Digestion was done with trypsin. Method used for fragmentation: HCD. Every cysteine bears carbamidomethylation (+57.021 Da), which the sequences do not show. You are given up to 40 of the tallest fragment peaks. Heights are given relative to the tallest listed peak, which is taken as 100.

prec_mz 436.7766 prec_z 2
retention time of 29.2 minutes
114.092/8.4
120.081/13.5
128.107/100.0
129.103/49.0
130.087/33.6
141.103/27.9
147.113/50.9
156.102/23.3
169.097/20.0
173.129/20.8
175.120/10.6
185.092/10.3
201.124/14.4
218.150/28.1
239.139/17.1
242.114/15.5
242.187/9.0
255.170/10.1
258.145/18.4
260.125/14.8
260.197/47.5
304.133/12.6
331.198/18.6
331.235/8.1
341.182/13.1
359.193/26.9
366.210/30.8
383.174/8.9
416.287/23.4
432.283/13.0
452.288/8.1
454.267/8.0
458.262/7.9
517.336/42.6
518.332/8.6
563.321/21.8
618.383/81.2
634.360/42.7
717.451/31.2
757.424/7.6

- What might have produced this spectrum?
  [+42.0106]-LVTTGVLK (prob. 0.99)

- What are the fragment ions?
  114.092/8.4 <none>
120.081/13.5 <none>
128.107/100.0 <a1>
129.103/49.0 <y1-H2O>
130.087/33.6 <y1-NH3>
141.103/27.9 <none>
147.113/50.9 <y1>
156.102/23.3 <b1>
169.097/20.0 <none>
173.129/20.8 <VT-CO internal>
175.120/10.6 <none>
185.092/10.3 <none>
201.124/14.4 <VT internal>
218.150/28.1 <none>
239.139/17.1 <none>
242.114/15.5 <TTG-H2O internal>
242.187/9.0 <y2-H2O>
255.170/10.1 <b2>
258.145/18.4 <TGV internal>
260.125/14.8 <TTG internal>
260.197/47.5 <y2>
304.133/12.6 <none>
331.198/18.6 <none>
331.235/8.1 <none>
341.182/13.1 <none>
359.193/26.9 <VTTG internal>
366.210/30.8 <none>
383.174/8.9 <none>
416.287/23.4 <y4>
432.283/13.0 <none>
452.288/8.1 <none>
454.267/8.0 <none>
458.262/7.9 <none>
517.336/42.6 <y5>
518.332/8.6 <none>
563.321/21.8 <none>
618.383/81.2 <y6>
634.360/42.7 <none>
717.451/31.2 <y7>
757.424/7.6 <none>

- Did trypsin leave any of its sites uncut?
  Missed sites: 0.